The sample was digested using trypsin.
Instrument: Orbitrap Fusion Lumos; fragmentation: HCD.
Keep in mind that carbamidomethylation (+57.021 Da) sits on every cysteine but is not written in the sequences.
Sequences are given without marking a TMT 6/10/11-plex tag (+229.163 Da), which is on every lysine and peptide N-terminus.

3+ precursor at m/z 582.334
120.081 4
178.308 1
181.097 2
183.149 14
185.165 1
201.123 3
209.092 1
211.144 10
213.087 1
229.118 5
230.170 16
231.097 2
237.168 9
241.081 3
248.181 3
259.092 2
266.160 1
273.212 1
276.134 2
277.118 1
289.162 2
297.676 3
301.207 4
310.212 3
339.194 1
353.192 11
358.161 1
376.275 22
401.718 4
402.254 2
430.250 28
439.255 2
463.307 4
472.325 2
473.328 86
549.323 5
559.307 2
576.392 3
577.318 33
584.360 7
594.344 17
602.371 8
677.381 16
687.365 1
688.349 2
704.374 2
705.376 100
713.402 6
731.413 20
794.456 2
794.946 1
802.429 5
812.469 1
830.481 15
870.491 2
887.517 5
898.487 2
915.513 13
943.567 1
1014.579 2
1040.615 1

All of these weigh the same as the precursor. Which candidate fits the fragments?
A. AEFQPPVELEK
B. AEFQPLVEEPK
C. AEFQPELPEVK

Answer: B
Counting the matched b and y ions gives 8 for A, 15 for B and 8 for C.

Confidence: near certain, 99%
Marked peaks: 120.081 (imm(F)), 183.149 (internal PL-28), 201.123 (internal VE-28), 211.144 (internal PL), 229.118 (internal VE), 230.170 (whole tag), 231.097 (internal EE-28), 237.168 (y2^2), 241.081 (internal EE-18), 259.092 (internal EE), 273.212 (a1), 276.134 (internal FQ), 277.118 (internal EF), 301.207 (b1), 310.212 (internal PLV), 358.161 (internal VEE), 376.275 (y1), 402.254 (a2), 430.250 (b2), 439.255 (y9^3), 473.328 (y2), 549.323 (a3), 559.307 (b3-18), 577.318 (b3), 584.360 (y3-18), 602.371 (y3), 677.381 (a4), 687.365 (b4-18), 688.349 (b4-17), 705.376 (b4), 713.402 (y4-18), 731.413 (y4), 802.429 (b5), 812.469 (y5-18), 830.481 (y5), 887.517 (a6), 898.487 (b6-17), 915.513 (b6), 943.567 (y6), 1014.579 (b7), 1040.615 (y7)